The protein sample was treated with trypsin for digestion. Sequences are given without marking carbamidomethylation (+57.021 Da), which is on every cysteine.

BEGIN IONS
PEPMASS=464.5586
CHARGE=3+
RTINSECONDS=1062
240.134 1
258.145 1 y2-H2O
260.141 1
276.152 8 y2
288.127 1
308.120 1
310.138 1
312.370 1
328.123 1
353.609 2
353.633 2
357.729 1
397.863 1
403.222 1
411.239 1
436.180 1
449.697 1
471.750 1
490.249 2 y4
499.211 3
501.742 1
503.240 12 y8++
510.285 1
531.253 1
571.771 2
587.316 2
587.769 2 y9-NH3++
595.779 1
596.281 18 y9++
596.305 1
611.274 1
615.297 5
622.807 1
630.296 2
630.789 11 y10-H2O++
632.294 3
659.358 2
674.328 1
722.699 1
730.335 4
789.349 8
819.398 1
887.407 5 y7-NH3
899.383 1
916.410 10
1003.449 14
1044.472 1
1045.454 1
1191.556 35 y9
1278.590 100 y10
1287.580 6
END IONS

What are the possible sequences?
#1 LSWTREEVDEK [fairly confident]